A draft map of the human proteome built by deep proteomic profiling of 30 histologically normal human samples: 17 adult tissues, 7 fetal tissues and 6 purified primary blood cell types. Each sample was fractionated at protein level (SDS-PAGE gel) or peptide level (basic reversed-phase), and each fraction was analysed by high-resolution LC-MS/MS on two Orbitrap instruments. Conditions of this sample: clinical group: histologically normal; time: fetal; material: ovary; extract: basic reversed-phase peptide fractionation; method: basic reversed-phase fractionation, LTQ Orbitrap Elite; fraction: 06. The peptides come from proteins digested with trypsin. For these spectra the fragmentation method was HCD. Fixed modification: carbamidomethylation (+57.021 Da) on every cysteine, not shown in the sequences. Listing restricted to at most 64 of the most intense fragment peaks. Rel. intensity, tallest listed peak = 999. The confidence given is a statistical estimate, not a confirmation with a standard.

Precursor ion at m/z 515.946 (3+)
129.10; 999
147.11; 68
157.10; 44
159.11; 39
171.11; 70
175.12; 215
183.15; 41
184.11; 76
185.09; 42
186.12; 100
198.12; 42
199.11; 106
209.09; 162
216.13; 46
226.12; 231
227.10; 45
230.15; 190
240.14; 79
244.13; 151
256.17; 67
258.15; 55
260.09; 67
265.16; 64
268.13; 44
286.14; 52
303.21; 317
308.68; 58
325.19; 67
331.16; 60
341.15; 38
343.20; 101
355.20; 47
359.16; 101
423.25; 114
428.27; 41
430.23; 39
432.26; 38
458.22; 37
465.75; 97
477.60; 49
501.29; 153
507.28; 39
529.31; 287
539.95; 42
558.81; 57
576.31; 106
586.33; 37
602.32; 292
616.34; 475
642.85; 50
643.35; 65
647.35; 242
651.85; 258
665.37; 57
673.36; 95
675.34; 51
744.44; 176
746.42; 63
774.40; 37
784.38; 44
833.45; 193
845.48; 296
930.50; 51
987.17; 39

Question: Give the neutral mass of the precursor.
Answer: The calculation (m/z − 1.00728) × 3 returns 1544.816 Da.

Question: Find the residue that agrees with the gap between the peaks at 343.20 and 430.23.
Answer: It works out to 87.03, which fits serine (S) (residue mass 87.03).

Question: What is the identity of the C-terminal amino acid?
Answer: R, that is, arginine.

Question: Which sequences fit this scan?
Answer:
  DKVSDGVTKSPEKR 0.99

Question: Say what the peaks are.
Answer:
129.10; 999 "GV-CO internal"
147.11; 68 "unknown"
157.10; 44 "GV internal"
159.11; 39 "unknown"
171.11; 70 "unknown"
175.12; 215 "y(1)"
183.15; 41 "unknown"
184.11; 76 "unknown"
185.09; 42 "SP internal"
186.12; 100 "unknown"
198.12; 42 "unknown"
199.11; 106 "unknown"
209.09; 162 "unknown"
216.13; 46 "a(2)"
226.12; 231 "b(2)-H2O"
227.10; 45 "b(2)-NH3"
230.15; 190 "TK internal"
240.14; 79 "EK-H2O internal"
244.13; 151 "b(2)"
256.17; 67 "unknown"
258.15; 55 "EK internal"
260.09; 67 "SDG internal"
265.16; 64 "y(4)(2+)"
268.13; 44 "unknown"
286.14; 52 "unknown"
303.21; 317 "y(2)"
308.68; 58 "y(5)(2+)"
325.19; 67 "b(3)-H2O"
331.16; 60 "unknown"
341.15; 38 "unknown"
343.20; 101 "b(3)"
355.20; 47 "PEK internal"
359.16; 101 "VSDG internal"
423.25; 114 "y(7)(2+)"
428.27; 41 "unknown"
430.23; 39 "b(4)"
432.26; 38 "y(3)"
458.22; 37 "unknown"
465.75; 97 "b(9)(2+)"
477.60; 49 "y(13)(3+)"
501.29; 153 "y(9)(2+)"
507.28; 39 "unknown"
529.31; 287 "y(4)"
539.95; 42 "unknown"
558.81; 57 "y(10)(2+)"
576.31; 106 "unknown"
586.33; 37 "unknown"
602.32; 292 "y(11)(2+)"
616.34; 475 "y(5)"
642.85; 50 "y(12)-H2O(2+)"
643.35; 65 "y(12)-H2O(2+) 13C"
647.35; 242 "unknown"
651.85; 258 "y(12)(2+)"
665.37; 57 "unknown"
673.36; 95 "unknown"
675.34; 51 "unknown"
744.44; 176 "y(6)"
746.42; 63 "unknown"
774.40; 37 "unknown"
784.38; 44 "b(8)-H2O"
833.45; 193 "unknown"
845.48; 296 "y(7)"
930.50; 51 "unknown"
987.17; 39 "unknown"